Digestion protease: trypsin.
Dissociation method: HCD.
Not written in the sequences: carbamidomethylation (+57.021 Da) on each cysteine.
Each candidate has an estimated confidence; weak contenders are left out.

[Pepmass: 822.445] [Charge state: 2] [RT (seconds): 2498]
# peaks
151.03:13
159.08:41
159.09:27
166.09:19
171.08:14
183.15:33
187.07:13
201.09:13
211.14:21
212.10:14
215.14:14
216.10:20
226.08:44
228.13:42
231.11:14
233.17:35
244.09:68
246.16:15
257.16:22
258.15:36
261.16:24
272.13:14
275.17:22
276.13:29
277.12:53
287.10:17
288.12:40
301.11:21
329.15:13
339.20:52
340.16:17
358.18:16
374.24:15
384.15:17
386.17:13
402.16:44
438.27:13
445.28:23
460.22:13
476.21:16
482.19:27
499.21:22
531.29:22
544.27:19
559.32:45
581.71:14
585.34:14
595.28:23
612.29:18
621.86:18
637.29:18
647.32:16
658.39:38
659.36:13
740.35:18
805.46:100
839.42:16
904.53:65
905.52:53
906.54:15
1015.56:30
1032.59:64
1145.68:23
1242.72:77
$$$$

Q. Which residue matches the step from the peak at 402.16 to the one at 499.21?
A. Observed difference: 97.05. Matching residue: proline (P). Residue mass: 97.05.

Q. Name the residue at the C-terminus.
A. The residue is lysine (K).

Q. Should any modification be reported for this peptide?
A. No, nothing to report.

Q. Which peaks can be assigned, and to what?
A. {"275.17": "y(2)", "374.24": "y(3)", "445.28": "y(4)", "559.32": "y(5)", "658.39": "y(6)", "805.46": "y(7)", "904.53": "y(8)", "1032.59": "y(9)", "1145.68": "y(10)", "1242.72": "y(11)", "621.86": "y(11)++", "159.08": "b(2)", "288.12": "b(3)", "402.16": "b(4)", "499.21": "b(5)", "612.29": "b(6)", "740.35": "b(7)", "839.42": "b(8)", "257.16": "y(2)-H2O", "258.15": "y(2)-NH3", "1015.56": "y(9)-NH3", "384.15": "b(4)-H2O", "482.19": "b(5)-NH3", "595.28": "b(6)-NH3", "183.15": "int(PL-CO)", "187.07": "int(GE)", "211.14": "int(PL)", "212.10": "int(NP)", "216.10": "int(EN-CO)", "226.08": "int(EN-H2O)", "228.13": "int(QV)", "244.09": "int(EN)", "301.11": "int(GEN)", "339.20": "int(PLQ)", "438.27": "int(PLQV)", "585.34": "int(PLQVF)"}

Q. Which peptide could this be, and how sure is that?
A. TGENPLQVFVNAVQK - 0.99

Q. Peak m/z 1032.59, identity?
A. m/z 1032.59, ion y(9), the last 9 residues (QVFVNAVQK), charge 1+.